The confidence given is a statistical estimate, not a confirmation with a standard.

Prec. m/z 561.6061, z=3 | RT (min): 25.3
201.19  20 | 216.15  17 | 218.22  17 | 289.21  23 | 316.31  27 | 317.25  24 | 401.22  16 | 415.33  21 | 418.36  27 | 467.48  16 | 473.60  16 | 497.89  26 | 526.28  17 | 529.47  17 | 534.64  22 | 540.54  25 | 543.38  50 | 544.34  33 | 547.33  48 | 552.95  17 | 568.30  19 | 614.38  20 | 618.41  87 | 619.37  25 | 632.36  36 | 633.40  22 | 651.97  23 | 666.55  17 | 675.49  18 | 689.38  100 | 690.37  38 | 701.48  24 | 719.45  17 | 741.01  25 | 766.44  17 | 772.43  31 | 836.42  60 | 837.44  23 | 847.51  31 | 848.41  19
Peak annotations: 218.22 (y2); 289.21 (y3); 418.36 (y4); 547.33 (y5); 618.41 (y6); 689.38 (y7); 836.42 (y8); 526.28 (y10^2); 216.15 (b2); 632.36 (b6); 719.45 (b7); 847.51 (b8); 497.89 (b9^2); 201.19 (y2-17); 401.22 (y4-17); 552.95 (y11-18^2); 543.38 (b5-18); 614.38 (b6-18); 701.48 (b7-18); 415.33 (b8-18^2); 619.37 (y6 M+1); 690.37 (y7 M+1); 837.44 (y8 M+1); 848.41 (b8 M+1)
Ranking:
1) KSTPFASQM(+15.99)AAEEAAK [99%]
Modified residues: oxidation on M9 | Elemental formula: C71H115N19O26S | Matched intensity: 69% | Backbone bonds with an ion: 10 of 15 | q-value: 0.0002 | Measured neutral mass: 1681.796 Da | Stretches of unproven order: K1-S2, T3-A6, A15-K16

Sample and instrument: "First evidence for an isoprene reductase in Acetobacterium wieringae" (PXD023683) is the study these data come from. Experimental condition: organism: enrichment culture (Acetobacterium wieringae and Comamonas sp.); material: cells; medium: H2/bicarbonate minimal medium; treatment: no isoprene; time: 10 days. Protease used: trypsin. Tandem mass spectra were obtained on Orbitrap Fusion Lumos by means of HCD fragmentation. MS2 resolution: low (0.5 m/z tolerance).